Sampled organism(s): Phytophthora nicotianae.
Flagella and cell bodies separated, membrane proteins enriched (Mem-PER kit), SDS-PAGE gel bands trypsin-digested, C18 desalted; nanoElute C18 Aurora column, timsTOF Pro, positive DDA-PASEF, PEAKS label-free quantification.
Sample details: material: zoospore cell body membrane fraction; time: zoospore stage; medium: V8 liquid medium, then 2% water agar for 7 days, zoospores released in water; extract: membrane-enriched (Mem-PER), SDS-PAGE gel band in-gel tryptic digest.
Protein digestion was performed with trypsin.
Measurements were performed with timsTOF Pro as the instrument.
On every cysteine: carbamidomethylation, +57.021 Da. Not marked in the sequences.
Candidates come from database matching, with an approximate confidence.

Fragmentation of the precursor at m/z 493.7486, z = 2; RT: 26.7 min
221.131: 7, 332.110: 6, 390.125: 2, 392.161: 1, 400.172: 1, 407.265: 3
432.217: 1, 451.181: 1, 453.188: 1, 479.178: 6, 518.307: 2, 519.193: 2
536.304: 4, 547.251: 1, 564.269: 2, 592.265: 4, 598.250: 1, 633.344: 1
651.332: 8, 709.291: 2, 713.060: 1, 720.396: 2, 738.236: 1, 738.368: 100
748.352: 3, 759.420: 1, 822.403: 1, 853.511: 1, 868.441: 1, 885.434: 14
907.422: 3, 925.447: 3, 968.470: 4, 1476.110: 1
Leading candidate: TFSDEFLK
Match confidence: 0.99
Modifications: none | Mass error: +7.1 ppm | Protein: WW domain-containing oxidoreductase (AM587_10010599, W2IX49) | Species: Phytophthora nicotianae | Order not shown by the fragments: F6-K8
Peak annotations:
mz,ion
221.131,a2
332.110,internal SDE
407.265,y3
451.181,b4
479.178,internal FSDE
536.304,y4
651.332,y5
738.368,y6
885.434,y7